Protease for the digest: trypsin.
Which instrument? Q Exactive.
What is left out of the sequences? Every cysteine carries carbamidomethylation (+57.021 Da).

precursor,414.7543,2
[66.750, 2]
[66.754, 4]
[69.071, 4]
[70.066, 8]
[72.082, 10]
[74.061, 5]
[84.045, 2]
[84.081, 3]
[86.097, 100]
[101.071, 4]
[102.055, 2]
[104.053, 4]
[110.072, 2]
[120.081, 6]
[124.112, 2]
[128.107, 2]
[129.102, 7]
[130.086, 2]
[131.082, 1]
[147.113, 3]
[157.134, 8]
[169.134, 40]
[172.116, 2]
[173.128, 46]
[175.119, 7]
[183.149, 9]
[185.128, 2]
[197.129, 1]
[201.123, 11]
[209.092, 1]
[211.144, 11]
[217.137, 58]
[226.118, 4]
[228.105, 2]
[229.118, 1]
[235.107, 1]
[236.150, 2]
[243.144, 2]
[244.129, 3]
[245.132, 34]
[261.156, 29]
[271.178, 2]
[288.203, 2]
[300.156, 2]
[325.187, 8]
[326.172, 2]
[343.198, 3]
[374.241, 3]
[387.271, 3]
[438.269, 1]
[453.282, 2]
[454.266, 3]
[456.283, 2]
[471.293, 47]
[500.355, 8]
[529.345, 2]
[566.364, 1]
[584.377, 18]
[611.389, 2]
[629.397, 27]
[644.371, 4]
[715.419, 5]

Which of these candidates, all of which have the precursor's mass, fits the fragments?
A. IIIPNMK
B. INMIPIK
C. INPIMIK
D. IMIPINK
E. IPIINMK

Result: D, IMIPINK.

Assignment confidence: very high, 99%
Peak assignments:
ion	m/z
P immonium	70.066
K-NH3 immonium	84.081
L/I immonium	86.097
M immonium	104.053
y1-H2O	129.102
y1-NH3	130.086
y1	147.113
int. IP-CO	183.149
int. IP	211.144
a2	217.137
y4++	236.150
y2-H2O	243.144
y2-NH3	244.129
b2	245.132
y2	261.156
int. PIN	325.187
y3	374.241
int. IPIN	438.269
y4-H2O	453.282
y4-NH3	454.266
y4	471.293
y5	584.377
y6	715.419